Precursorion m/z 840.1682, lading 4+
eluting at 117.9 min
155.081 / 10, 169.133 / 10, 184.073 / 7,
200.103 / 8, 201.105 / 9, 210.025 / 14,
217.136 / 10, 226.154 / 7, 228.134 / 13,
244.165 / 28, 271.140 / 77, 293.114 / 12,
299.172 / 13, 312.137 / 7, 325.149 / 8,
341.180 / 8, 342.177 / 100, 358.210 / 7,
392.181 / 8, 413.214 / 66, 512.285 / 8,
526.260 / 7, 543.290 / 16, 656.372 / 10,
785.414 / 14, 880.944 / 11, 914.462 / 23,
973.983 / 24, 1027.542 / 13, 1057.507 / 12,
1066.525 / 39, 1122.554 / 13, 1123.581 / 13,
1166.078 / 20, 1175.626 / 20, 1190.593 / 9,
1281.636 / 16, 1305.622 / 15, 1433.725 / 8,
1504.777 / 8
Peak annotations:
- y2, 244.165
- y3, 358.210
- y5, 543.290
- y6, 656.372
- y7, 785.414
- y8, 914.462
- y9, 1027.542
- y10, 1190.593
- y11, 1305.622
- y12, 1433.725
- y13, 1504.777
- y16^2, 880.944
- y21^2, 1122.554
- b2, 271.140
- b3, 342.177
- b4, 413.214
- b5, 512.285
- y2-H2O, 226.154
- y3-NH3, 341.180
- y5-NH3, 526.260
- y20-NH3^2, 1057.507
- b3-NH3, 325.149
- int(GP), 155.081
- int(QA), 200.103
- int(AVG), 228.134
- int(LGQ), 299.172
- int(DYI), 392.181
Best hit: (+43.01)-VQAAVGPMTESLGQGQGQAAKDYIEELQGNPK, 90%
Theoretical neutral mass: 3356.6307 Da; Precursor mass error: +3.9 ppm; Share of listed intensity explained: 72%; Backbone bonds with an ion: 17 of 31; Organism: Salmo salar

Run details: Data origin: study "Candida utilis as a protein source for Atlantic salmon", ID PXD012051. Species: Salmo salar. The digestion used trypsin. These spectra were measured on Q Exactive.